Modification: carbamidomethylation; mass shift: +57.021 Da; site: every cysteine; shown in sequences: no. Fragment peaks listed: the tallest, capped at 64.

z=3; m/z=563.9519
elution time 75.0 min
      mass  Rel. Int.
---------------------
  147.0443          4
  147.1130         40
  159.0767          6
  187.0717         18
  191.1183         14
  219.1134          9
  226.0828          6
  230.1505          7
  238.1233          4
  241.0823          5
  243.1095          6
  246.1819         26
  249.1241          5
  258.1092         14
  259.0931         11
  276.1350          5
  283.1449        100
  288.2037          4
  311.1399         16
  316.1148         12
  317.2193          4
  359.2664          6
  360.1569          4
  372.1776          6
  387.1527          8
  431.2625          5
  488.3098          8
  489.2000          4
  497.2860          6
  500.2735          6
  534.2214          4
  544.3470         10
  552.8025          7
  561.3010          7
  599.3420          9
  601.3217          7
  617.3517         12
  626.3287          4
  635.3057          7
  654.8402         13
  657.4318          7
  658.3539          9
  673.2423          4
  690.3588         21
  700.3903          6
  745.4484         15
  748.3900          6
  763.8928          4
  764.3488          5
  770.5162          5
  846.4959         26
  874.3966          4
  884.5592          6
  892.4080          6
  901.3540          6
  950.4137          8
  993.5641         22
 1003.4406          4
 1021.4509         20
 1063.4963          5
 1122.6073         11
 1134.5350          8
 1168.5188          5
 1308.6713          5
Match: YFAGEEFTKEEIVK
ID confidence: almost certain, 99%
PTMs: none
Formula: C79H116N16O25
Theoretical neutral mass: 1688.8298 Da
Mass error: +2.4 ppm
Intensity explained: 71%
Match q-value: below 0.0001
From protein: Elongation factor G (fusA, D5REM4)
Residues: 225-238
Residues whose order the peaks leave open: none
Annotated peaks: y1 (147.1130) | y2 (246.1819) | y3 (359.2664) | y4 (488.3098) | y5 (617.3517) | y6 (745.4484) | y7 (846.4959) | y8 (993.5641) | y8^2 (497.2860) | y9 (1122.6073) | y10^2 (626.3287) | y11 (1308.6713) | y11^2 (654.8402) | y12^2 (690.3588) | y13^2 (763.8928) | b2 (311.1399) | y5-H2O (599.3420) | y9-H2O^2 (552.8025) | a2 (283.1449) | int GE-CO (159.0767) | int GE (187.0717) | int FA-CO (191.1183) | int FA (219.1134) | int TK (230.1505) | int EE-H2O (241.0823) | int FT (249.1241) | int AGE (258.1092) | int EE (259.0931) | int FAG (276.1350) | int GEE (316.1148) | int EEI (372.1776) | int AGEE (387.1527) | int KEEI (500.2735)
Probable second peptide in the scan: NQNLILNGIK [z=2] - b2 (243.1095) | y3 (317.2193) | y4 (431.2625) | y5 (544.3470) | y6 (657.4318) | y7 (770.5162) | y8 (884.5592)

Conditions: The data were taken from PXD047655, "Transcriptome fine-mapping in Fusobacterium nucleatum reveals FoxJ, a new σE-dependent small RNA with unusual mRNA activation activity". Organism(s): Fusobacterium nucleatum subsp. nucleatum ATCC 23726. Sample conditions: strain: ATCC 23726; material: cells; genome: NZ_CP028109.1. Proteins were proteolysed with trypsin. Spectra from Orbitrap Fusion, fragmentation method HCD.